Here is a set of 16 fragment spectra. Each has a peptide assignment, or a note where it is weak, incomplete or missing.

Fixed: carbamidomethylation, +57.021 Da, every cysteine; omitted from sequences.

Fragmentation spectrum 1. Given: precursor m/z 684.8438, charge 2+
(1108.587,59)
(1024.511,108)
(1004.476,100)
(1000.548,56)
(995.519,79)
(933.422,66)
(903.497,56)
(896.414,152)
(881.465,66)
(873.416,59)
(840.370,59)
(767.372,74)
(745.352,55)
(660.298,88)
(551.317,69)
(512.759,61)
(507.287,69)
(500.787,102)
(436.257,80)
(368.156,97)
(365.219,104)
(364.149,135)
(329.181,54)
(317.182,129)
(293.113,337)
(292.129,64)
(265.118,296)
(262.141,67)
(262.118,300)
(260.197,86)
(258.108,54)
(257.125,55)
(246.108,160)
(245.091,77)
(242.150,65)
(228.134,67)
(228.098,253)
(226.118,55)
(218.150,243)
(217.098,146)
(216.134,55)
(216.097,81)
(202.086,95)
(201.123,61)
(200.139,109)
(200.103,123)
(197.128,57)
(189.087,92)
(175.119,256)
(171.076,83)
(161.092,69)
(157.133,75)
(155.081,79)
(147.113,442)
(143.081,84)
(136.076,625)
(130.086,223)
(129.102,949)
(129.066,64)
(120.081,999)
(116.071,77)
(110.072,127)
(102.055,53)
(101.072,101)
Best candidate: STGVKEEMAAFAK (almost certain, 99%)
Identified fragments: 102.055: immonium E; 120.081: immonium F; 129.102: y1-18; 130.086: y1-17; 147.113: y1; 161.092: a2; 171.076: b2-18; 189.087: b2; 200.139: y2-18; 201.123: y2-17; 218.150: y2; 228.098: b3-18; 246.108: b3; 365.219: y3; 436.257: y4; 507.287: y5; 512.759: y9^2; 767.372: y7; 896.414: y8; 933.422: b9; 1004.476: b10; 1024.511: y9

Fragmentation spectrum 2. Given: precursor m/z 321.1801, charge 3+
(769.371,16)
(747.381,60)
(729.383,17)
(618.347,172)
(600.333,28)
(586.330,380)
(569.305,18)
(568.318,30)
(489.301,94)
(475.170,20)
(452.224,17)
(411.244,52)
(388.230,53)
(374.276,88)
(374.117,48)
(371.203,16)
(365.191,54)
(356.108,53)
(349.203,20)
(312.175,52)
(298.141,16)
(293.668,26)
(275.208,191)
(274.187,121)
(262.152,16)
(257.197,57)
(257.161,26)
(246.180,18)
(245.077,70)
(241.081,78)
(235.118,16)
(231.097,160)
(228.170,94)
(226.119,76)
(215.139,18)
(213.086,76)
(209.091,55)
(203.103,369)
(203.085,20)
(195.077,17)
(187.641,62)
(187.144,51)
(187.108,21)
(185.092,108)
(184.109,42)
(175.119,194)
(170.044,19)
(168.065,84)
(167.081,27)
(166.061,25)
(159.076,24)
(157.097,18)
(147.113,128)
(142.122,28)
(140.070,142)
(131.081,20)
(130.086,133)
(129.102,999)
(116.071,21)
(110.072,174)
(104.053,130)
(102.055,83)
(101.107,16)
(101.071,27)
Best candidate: ITEEDVKK (almost certain, 99%)
Identified fragments: 101.107: immonium K; 102.055: immonium E; 129.102: y1-18; 130.086: y1-17; 147.113: y1; 187.144: a2; 187.641: y3^2; 215.139: b2; 257.197: y2-18; 275.208: y2; 356.108: internal EED-18; 365.191: y6-18^2; 374.117: internal EED; 374.276: y3; 475.170: internal TEED; 489.301: y4; 600.333: y5-18; 618.347: y5; 729.383: y6-18; 747.381: y6

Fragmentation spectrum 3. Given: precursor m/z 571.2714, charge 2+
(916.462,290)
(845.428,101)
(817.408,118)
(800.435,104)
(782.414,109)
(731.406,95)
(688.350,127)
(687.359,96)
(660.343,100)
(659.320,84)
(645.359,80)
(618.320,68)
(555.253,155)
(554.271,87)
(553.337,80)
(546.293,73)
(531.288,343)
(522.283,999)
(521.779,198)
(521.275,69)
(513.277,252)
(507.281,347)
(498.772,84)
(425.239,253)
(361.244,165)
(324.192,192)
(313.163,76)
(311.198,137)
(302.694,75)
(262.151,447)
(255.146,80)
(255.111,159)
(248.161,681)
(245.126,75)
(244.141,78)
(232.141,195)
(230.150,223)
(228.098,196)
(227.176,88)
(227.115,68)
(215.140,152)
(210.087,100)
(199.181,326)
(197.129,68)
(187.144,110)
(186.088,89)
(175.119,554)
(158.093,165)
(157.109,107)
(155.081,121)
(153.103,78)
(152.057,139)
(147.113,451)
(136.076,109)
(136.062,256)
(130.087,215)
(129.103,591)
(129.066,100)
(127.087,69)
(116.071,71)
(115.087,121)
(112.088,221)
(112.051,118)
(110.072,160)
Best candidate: RSS(+79.97)LGLGESR (highly likely, 95%)
Identified fragments: 112.088: immonium R-17; 157.109: y1-18; 158.093: y1-17; 175.119: y1; 227.115: b2-17; 244.141: b2; 245.126: y2-17; 262.151: y2; 313.163: b3-98; 522.283: prec-98^2; 618.320: y6; 731.406: y7; 782.414: b8-98

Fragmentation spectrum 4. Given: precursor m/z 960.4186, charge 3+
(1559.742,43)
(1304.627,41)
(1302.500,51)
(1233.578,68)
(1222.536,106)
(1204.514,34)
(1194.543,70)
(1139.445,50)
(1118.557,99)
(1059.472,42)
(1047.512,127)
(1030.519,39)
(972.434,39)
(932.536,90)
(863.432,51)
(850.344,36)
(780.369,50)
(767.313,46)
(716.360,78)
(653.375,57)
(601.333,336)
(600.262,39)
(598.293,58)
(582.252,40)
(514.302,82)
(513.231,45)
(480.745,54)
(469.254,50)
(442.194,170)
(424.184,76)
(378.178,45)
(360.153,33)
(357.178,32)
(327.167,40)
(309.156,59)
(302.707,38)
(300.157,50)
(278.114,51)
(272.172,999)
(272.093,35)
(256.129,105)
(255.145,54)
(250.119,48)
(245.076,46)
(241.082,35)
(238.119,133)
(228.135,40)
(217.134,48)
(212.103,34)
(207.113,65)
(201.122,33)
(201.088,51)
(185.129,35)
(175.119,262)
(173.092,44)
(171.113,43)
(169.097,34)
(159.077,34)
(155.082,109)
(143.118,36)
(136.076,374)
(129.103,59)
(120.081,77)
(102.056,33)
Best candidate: RTQT(+79.97)EATSDSYPGTADASPFDSPLER (about even, 50%); alternatively RT(+79.97)QTEATSDSYPGTADASPFDSPLER (about even, 45%)
Identified fragments, assuming the first: 102.056: immonium E; 120.081: immonium F; 136.076: immonium Y; 155.082: internal PG; 159.077: internal GT; 173.092: internal AT; 175.119: y1; 201.088: internal EA; 238.119: internal PGT-18; 256.129: internal PGT; 327.167: internal PGTA; 442.194: internal PGTAD; 469.254: b4-98; 480.745: y8^2; 513.231: internal PGTADA; 514.302: y4; 598.293: b5-98; 601.333: y5; 716.360: y6; 767.313: b6; 780.369: y15^2; 850.344: b7-18; 863.432: y7; 972.434: b9-98; 1047.512: y9; 1059.472: b10-98; 1118.557: y10; 1139.445: b10-18; 1222.536: b11-98; 1233.578: y11; 1302.500: b11-18; 1304.627: y12; 1559.742: y15

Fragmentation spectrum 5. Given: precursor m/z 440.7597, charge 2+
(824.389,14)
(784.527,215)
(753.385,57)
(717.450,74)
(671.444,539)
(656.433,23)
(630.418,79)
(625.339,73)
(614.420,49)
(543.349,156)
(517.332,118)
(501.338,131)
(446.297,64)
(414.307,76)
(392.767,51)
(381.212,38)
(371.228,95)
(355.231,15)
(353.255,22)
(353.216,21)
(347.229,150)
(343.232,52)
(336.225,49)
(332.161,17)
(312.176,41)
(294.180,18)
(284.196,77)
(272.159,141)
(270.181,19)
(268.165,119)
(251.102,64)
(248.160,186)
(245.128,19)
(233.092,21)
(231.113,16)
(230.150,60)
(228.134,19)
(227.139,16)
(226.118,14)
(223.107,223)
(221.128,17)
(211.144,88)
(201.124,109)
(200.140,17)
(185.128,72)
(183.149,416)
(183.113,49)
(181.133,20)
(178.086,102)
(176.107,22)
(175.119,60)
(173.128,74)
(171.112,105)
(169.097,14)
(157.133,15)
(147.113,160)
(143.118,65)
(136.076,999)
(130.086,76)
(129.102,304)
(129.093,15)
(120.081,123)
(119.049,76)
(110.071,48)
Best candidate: YSIAVVTK (almost certain, 99%)
Identified fragments: 129.102: y1-18; 130.086: y1-17; 136.076: immonium Y; 147.113: y1; 223.107: a2; 230.150: y2-18; 233.092: b2-18; 248.160: y2; 251.102: b2; 270.181: internal AVV; 272.159: internal SIA; 284.196: internal IAV; 347.229: y3; 371.228: internal SIAV; 446.297: y4; 517.332: y5; 630.418: y6; 717.450: y7

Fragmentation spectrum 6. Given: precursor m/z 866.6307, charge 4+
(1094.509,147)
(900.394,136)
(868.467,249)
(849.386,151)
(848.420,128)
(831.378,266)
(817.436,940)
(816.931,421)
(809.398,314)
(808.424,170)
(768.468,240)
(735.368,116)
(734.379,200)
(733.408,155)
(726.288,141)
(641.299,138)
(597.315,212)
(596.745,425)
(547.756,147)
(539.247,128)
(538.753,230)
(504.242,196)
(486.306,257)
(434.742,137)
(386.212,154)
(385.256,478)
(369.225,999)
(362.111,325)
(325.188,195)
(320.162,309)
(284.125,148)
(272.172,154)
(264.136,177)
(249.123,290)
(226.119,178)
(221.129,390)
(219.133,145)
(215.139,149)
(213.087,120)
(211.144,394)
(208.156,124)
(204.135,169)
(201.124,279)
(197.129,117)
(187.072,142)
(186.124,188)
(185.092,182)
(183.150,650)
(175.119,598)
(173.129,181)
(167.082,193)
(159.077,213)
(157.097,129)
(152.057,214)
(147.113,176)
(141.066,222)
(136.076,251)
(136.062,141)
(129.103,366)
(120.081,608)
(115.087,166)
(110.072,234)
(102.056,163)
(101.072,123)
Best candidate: TFALSDGFVGTDPSPSSCSSSALPPS(+79.97)PPST(+79.97)PPR (about even, 60%); alternatively TFALSDGFVGTDPSPSSCSSSALPPS(+79.97)PPS(+79.97)TPPR (less likely, 30%)
Identified fragments, assuming the first: 120.081: immonium F; 175.119: y1; 221.129: a2; 249.123: b2; 272.172: y2; 320.162: b3; 362.111: internal PPS(+79.97); 369.225: y3; 547.756: y10-98^2; 596.745: y10^2; 831.378: y7; 900.394: y8-98; 1094.509: y10-98

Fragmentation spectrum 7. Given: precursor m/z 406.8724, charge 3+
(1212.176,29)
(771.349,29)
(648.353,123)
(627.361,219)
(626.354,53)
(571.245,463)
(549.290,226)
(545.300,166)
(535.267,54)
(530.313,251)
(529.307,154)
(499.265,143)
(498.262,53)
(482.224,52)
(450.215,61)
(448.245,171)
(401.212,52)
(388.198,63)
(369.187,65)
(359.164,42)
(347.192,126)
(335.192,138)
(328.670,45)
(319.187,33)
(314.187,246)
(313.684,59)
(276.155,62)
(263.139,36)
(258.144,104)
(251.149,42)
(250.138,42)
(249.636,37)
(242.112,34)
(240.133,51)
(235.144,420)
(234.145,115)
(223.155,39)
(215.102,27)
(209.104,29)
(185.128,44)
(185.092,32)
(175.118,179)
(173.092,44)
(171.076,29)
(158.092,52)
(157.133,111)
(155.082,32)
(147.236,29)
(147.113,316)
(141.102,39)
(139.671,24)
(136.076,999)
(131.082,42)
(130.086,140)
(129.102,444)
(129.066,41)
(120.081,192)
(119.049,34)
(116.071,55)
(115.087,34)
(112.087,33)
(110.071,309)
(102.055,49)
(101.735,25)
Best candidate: SDRPDLSTAEK (almost certain, 99%)
Identified fragments: 102.055: immonium E; 112.087: immonium R-17; 129.102: y1-18; 130.086: y1-17; 147.113: y1; 258.144: y2-18; 276.155: y2; 347.192: y3; 359.164: b3; 369.187: internal DRP; 448.245: y4; 535.267: y5; 571.245: b5; 648.353: y6; 771.349: b7

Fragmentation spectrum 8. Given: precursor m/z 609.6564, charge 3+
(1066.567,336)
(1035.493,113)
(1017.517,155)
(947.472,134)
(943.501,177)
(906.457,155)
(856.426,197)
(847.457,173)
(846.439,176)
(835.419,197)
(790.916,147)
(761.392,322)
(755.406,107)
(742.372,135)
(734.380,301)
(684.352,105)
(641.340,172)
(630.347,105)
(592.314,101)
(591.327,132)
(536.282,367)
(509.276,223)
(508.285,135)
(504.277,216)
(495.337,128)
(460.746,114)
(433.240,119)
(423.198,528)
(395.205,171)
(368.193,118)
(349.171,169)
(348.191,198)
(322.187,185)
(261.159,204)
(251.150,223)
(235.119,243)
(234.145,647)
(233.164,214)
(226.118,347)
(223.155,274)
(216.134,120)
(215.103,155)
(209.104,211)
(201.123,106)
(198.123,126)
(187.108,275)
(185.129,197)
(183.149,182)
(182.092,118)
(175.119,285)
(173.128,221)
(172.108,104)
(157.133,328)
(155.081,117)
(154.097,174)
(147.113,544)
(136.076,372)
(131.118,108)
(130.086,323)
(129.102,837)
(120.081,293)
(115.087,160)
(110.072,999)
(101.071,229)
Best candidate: DVAHLPQPINTHAGAASK (almost certain, 99%)
Identified fragments: 101.071: immonium Q; 110.072: immonium H; 129.102: y1-18; 130.086: y1-17; 147.113: y1; 187.108: a2; 215.103: b2; 216.134: y2-18; 234.145: y2; 322.187: internal AHL; 395.205: a4; 423.198: b4; 433.240: y5; 504.277: y6; 508.285: a5; 536.282: b5; 641.340: y7; 761.392: b7; 847.457: y17-18^2; 856.426: y9; 1066.567: y11

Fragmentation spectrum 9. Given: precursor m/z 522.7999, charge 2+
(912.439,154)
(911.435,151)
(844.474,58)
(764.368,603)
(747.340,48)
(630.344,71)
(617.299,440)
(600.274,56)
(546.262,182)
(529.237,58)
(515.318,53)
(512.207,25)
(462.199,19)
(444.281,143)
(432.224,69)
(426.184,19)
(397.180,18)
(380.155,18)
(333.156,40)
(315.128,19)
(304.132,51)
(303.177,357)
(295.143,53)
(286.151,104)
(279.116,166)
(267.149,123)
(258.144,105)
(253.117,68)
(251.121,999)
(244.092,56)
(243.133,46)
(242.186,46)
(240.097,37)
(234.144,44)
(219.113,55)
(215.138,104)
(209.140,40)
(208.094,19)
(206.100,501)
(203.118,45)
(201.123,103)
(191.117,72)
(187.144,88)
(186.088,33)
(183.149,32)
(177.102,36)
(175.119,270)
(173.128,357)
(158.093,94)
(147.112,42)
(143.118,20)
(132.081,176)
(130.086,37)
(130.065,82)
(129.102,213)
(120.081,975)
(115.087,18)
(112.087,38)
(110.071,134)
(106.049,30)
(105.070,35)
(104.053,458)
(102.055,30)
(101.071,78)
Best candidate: TVTLDAPLSK (highly likely, 90%)
Identified fragments: 129.102: y1-18; 130.086: y1-17; 147.112: y1; 173.128: a2; 201.123: b2; 234.144: y2; 444.281: y4; 515.318: y5; 630.344: y6; 844.474: y8

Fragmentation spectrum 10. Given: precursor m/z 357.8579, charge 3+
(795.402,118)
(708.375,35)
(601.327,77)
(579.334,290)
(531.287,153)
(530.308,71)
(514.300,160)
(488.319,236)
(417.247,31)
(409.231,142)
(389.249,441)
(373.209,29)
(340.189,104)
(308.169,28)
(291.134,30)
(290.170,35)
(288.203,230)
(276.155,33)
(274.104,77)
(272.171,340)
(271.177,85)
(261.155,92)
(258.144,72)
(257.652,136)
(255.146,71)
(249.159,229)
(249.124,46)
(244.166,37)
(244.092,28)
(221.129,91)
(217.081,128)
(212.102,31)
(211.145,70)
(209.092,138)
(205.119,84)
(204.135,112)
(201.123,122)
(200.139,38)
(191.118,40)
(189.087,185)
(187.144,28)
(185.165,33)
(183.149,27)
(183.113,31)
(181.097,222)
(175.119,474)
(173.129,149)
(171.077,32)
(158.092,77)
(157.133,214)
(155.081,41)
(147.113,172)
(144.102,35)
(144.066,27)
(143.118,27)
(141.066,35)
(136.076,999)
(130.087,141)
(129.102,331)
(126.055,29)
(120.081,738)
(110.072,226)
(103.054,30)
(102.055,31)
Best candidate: YISEGLHPR (almost certain, 99%)
Identified fragments: 102.055: immonium E; 110.072: immonium H; 136.076: immonium Y; 158.092: y1-17; 175.119: y1; 205.119: y3^2; 249.159: a2; 255.146: y2-17; 272.171: y2; 274.104: internal SEG; 290.170: y5^2; 308.169: internal GLH; 409.231: y3; 579.334: y5; 708.375: y6; 795.402: y7

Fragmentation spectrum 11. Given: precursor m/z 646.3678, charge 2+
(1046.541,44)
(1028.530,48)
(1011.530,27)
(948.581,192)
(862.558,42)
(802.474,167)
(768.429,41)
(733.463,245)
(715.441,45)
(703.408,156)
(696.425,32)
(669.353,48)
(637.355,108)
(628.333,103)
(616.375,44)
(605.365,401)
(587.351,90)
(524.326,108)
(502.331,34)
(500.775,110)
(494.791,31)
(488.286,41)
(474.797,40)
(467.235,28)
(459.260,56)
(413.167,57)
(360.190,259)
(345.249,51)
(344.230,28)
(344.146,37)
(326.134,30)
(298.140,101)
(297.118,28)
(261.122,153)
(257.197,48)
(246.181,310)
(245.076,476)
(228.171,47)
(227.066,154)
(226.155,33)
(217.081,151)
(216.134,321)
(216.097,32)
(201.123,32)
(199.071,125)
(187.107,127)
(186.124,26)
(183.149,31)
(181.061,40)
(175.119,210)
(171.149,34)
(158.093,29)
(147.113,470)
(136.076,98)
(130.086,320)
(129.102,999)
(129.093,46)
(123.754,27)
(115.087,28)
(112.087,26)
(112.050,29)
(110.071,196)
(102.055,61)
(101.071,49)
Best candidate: EDVSKKPYVVK (almost certain, 99%)
Identified fragments: 102.055: a1; 129.102: y1-18; 130.086: y1-17; 136.076: immonium Y; 147.113: y1; 187.107: internal VS; 216.134: internal SK; 217.081: a2; 226.155: internal KP; 227.066: b2-18; 228.171: y2-18; 245.076: b2; 246.181: y2; 257.197: internal KK; 261.122: internal PY; 326.134: b3-18; 344.146: b3; 344.230: internal SKK; 345.249: y3; 360.190: internal PYV; 413.167: b4-18; 459.260: internal PYVV; 474.797: y8^2; 488.286: internal KPYV; 524.326: y9^2; 605.365: y5; 637.355: prec-18^2; 669.353: b6-18; 733.463: y6; 948.581: y8; 1028.530: b9-18; 1046.541: b9

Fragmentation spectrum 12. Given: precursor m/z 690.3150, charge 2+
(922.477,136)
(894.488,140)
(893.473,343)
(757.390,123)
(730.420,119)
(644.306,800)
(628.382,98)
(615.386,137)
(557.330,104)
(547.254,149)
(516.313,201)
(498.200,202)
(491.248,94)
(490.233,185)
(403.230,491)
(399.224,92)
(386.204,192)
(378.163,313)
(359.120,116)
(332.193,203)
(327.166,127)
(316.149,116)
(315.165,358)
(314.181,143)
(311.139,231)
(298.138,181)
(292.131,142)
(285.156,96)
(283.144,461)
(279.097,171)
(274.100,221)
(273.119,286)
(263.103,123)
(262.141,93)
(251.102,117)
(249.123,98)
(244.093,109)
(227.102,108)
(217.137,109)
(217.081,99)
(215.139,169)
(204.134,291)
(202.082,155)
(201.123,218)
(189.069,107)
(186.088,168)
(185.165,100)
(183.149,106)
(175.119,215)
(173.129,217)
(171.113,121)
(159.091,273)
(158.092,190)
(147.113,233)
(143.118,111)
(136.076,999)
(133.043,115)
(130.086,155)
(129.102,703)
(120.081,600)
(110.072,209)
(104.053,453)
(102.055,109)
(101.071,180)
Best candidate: MGSEAFLPGPMDK (highly likely, 90%)
Identified fragments: 102.055: immonium E; 104.053: immonium M; 120.081: immonium F; 129.102: y1-18; 130.086: y1-17; 147.113: y1; 189.069: b2; 262.141: y2; 490.233: y4; 498.200: internal PGPMD; 547.254: y5; 644.306: y6; 757.390: y7

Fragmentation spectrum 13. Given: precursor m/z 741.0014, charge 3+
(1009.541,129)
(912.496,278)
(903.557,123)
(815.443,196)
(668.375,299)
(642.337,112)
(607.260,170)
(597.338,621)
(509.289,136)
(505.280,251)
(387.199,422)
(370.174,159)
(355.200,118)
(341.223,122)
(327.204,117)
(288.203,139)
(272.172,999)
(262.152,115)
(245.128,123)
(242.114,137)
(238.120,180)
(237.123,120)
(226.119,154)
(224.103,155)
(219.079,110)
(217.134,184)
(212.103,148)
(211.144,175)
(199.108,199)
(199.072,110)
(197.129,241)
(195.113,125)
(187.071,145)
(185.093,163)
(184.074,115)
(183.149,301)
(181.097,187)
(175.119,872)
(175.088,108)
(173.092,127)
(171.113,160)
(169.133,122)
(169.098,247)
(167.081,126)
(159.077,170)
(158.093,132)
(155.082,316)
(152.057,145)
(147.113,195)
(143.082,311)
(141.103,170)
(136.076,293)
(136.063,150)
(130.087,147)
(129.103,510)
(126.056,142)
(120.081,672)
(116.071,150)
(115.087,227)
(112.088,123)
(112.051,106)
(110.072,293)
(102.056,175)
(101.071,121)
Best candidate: DAGPLS(+79.97)AGSSSSDPPFAPIPDR (less likely, 25%); alternatively DAGPLSAGSSSS(+79.97)DPPFAPIPDR (less likely, 20%); alternatively DAGPLSAGS(+79.97)SSSDPPFAPIPDR (less likely, 15%); alternatively DAGPLSAGSSS(+79.97)SDPPFAPIPDR (less likely, 15%); alternatively something else (less likely, 25%)
Identified fragments, assuming the first: 112.088: immonium R-17; 120.081: immonium F; 158.093: y1-17; 159.077: a2; 175.119: y1; 187.071: b2; 226.119: internal AGP; 370.174: y3-17; 387.199: y3; 505.280: y9^2; 597.338: y5; 668.375: y6; 815.443: y7; 912.496: y8; 1009.541: y9

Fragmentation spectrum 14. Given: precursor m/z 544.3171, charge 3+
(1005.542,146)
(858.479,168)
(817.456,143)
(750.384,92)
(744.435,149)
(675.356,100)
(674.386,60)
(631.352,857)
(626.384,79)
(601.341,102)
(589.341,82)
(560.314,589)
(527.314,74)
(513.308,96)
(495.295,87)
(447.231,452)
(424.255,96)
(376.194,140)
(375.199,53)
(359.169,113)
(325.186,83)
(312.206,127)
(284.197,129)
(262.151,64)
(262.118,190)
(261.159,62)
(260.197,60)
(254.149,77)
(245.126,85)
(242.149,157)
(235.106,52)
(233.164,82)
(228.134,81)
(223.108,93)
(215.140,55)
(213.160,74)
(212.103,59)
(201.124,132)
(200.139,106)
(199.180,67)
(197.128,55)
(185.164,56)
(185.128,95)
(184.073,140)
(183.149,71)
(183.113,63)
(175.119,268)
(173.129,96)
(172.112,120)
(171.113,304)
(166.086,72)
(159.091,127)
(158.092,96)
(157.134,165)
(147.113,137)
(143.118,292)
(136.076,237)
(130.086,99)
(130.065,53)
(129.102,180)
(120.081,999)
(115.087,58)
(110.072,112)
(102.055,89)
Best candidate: VAAASLLFNIALANSR (almost certain, 99%)
Identified fragments: 120.081: immonium F; 143.118: a2; 157.134: internal IA-28; 158.092: y1-17; 171.113: b2; 173.129: internal SL-28; 175.119: y1; 183.113: internal SL-18; 185.128: internal IA; 200.139: internal NI-28; 201.124: internal SL; 228.134: internal NI; 233.164: internal LF-28; 242.149: b3; 245.126: y2-17; 261.159: internal LF; 262.118: internal FN; 262.151: y2; 359.169: y3-17; 376.194: y3; 447.231: y4; 495.295: b6-18; 513.308: b6; 560.314: y5; 626.384: b7; 631.352: y6; 744.435: y7; 858.479: y8; 1005.542: y9

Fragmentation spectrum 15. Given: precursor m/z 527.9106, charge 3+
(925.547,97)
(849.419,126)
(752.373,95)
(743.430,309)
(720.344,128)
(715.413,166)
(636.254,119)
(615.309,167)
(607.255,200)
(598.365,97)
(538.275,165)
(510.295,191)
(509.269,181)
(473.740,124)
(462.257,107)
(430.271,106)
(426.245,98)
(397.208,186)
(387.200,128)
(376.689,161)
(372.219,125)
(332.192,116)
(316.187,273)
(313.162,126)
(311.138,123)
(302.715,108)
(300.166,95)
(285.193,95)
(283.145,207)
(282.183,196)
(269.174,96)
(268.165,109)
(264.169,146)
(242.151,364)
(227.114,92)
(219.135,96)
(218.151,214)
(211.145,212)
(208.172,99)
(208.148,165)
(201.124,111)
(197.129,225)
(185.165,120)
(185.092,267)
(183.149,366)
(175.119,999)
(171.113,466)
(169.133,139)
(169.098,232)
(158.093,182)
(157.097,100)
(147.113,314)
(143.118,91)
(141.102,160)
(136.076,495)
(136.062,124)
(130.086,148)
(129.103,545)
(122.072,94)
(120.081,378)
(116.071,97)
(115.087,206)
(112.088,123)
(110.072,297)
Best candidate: SRS(+79.97)PQPPHVEPDR (highly likely, 95%); alternatively S(+79.97)RSPQPPHVEPDR (less likely, 5%)
Identified fragments, assuming the first: 110.072: immonium H; 112.088: immonium R-17; 158.093: y1-17; 175.119: y1; 227.114: b2-17; 313.162: b3-98; 376.689: y6^2; 387.200: y3; 473.740: y8^2; 538.275: b5-98; 615.309: y5; 636.254: b5; 752.373: y6; 849.419: y7

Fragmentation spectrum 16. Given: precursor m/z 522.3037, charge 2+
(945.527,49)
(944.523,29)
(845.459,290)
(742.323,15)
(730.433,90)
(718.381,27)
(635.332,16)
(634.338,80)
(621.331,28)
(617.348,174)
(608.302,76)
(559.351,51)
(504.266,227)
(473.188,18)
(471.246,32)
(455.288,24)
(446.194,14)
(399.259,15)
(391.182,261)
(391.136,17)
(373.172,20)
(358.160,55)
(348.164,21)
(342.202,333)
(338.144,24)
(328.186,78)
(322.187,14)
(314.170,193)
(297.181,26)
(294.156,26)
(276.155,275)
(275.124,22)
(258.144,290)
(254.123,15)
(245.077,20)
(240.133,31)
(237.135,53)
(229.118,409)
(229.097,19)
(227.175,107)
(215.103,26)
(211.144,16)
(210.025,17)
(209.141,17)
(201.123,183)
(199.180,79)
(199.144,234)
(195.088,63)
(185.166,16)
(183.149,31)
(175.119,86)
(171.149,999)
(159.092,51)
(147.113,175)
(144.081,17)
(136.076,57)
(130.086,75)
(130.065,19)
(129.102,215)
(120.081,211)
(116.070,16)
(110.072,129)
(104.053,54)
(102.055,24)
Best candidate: VVDLLLDEK (almost certain, 99%)
Identified fragments: 102.055: immonium E; 129.102: y1-18; 130.086: y1-17; 147.113: y1; 171.149: a2; 199.144: b2; 199.180: internal LL-28; 201.123: internal DL-28; 215.103: internal VD; 227.175: internal LL; 229.118: internal DL; 245.077: internal DE; 258.144: y2-18; 276.155: y2; 314.170: b3; 328.186: internal VDL; 342.202: internal DLL; 358.160: internal LDE; 373.172: y3-18; 391.182: y3; 455.288: internal DLLL; 471.246: internal LLDE; 504.266: y4; 617.348: y5; 730.433: y6; 845.459: y7; 944.523: y8

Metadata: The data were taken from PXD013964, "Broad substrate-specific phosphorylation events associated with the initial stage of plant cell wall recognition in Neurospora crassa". The biological source of the sample is Neurospora crassa. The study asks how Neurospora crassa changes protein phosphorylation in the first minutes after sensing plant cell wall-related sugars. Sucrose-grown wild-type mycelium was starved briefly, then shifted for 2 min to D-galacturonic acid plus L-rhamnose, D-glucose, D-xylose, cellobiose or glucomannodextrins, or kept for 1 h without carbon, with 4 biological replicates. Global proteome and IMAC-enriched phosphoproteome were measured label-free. Cleavage enzyme: trypsin. The peptides were measured on Q Exactive.